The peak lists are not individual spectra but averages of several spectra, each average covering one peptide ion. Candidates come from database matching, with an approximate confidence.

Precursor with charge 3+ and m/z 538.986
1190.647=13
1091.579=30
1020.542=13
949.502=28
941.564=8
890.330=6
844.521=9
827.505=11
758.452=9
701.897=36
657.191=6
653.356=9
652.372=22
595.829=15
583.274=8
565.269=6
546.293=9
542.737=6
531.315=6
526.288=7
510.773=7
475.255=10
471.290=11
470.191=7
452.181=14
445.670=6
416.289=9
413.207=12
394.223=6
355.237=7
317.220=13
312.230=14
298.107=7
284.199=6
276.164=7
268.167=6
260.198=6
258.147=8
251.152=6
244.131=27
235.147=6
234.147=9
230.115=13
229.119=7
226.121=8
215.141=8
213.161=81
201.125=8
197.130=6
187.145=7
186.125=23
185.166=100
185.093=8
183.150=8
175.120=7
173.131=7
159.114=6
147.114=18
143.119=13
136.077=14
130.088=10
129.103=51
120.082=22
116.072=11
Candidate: VLVLVAAPEGIAALEK, carrying a sodium ion in place of a proton (+21.982 Da) at an undetermined site (firm)
Species: Escherichia coli
Marked peaks:
ion	m/z
y1-H2O	129.103
y1-NH3	130.088
y1	147.114
a2	185.166
b2	213.161
internal-LVA	284.199
b3	312.230
internal-LVAA	355.237
y9++	475.255
y10++	510.773
y11++	546.293
y12++	595.829
y13++	652.372
y15++	758.452
y9	949.502
y10	1020.542
y11	1091.579
y12	1190.647

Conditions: The sample was prepared from Escherichia coli. Fragmentation was carried out by HCD.